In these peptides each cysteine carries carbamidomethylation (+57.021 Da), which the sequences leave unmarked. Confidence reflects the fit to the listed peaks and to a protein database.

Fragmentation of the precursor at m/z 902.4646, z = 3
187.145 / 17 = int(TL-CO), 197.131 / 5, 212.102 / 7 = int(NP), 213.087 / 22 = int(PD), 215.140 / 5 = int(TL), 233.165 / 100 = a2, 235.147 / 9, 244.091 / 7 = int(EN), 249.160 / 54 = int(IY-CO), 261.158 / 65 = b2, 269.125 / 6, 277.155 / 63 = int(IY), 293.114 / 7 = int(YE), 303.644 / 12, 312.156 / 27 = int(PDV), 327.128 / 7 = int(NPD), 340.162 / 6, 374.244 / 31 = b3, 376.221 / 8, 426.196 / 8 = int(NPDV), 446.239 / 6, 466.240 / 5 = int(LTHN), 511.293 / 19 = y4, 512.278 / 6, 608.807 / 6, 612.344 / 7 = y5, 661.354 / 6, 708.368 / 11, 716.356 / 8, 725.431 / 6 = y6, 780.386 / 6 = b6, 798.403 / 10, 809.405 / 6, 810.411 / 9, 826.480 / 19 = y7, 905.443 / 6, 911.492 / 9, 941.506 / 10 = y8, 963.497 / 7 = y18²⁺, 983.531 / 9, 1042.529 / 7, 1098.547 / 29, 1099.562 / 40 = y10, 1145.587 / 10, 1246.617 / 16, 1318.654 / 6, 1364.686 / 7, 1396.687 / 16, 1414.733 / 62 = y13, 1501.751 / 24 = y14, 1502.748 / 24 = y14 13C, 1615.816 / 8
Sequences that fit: {"FIIYENPDVLSPAFGTN(+0.98)TLTHNIK": "strong, 90%"}
Molecular formula: C125H189N29O38; Theoretical neutral mass: 2704.3748 Da; Error: -1.1 ppm; Share of listed intensity explained: 73%; Species: Streptococcus mutans

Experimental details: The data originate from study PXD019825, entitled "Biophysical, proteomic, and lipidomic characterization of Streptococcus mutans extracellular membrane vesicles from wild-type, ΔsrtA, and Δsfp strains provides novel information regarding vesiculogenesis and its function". organism=Streptococcus mutans serotype C. The sample: material: cytoplasmic membrane; medium: Terleckyj defined medium; genotype: srtA deletion. The proteins underwent trypsin digestion. The measurements were made on Q Exactive HF.